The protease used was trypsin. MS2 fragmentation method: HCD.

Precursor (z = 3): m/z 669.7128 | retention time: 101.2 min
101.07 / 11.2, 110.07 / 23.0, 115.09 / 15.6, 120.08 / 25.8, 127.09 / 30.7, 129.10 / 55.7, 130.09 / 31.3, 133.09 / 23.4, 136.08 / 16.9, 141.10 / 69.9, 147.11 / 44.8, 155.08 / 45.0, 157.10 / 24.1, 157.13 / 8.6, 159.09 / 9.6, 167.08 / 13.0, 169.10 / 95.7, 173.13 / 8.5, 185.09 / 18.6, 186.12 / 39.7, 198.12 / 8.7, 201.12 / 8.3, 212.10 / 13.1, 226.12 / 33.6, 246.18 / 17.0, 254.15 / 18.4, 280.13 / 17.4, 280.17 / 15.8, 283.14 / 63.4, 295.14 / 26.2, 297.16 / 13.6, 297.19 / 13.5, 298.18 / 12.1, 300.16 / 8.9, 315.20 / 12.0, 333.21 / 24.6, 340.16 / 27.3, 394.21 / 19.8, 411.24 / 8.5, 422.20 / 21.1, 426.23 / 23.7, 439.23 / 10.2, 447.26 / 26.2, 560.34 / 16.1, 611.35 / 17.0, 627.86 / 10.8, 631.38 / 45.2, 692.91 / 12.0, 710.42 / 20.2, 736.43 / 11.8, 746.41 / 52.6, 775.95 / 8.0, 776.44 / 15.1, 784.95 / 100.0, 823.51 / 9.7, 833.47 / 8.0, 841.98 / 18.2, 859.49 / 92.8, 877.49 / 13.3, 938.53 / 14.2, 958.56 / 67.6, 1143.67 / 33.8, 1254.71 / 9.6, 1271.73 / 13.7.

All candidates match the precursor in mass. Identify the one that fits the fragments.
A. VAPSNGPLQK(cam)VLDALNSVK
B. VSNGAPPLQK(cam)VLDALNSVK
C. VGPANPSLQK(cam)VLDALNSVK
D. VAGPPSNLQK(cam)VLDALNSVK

Which one? C, VGPANPSLQK(cam)VLDALNSVK. The b and y ions that match come to 12 for A, 12 for B, 19 for C and 13 for D.

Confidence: 0.90
Labelled peaks: y1 at 147.11; y2 at 246.18; y3 at 333.21; y4 at 447.26; y5 at 560.34; y6 at 631.38; y7 at 746.41; y8 at 859.49; y9 at 958.56; y10 at 1143.67; y11 at 1271.73; y12²⁺ at 692.91; y13²⁺ at 736.43; y14²⁺ at 784.95; y15²⁺ at 841.98; y16²⁺ at 877.49; b2 at 157.10; b3 at 254.15; b5 at 439.23; y1-NH3 at 130.09; y3-H2O at 315.20; y11-NH3 at 1254.71; y11-NH3²⁺ at 627.86; y14-H2O²⁺ at 775.95; y14-NH3²⁺ at 776.44; y15-NH3²⁺ at 833.47; b5-NH3 at 422.20; a2 at 129.10; a5 at 411.24; internal-GP-CO at 127.09; internal-PA-CO at 141.10; internal-GP at 155.08; internal-PS-H2O at 167.08; internal-PA at 169.10; internal-SL-CO at 173.13; internal-PS at 185.09; internal-SL at 201.12; internal-NP at 212.10; internal-GPA at 226.12; internal-PSL-H2O at 280.17; internal-PAN at 283.14; internal-PSL at 298.18; internal-LDA at 300.16; internal-GPAN at 340.16; internal-PSLQ at 426.23; internal-PSLQK(cam) at 611.35; internal-PSLQK(cam)V at 710.42; imm. Q at 101.07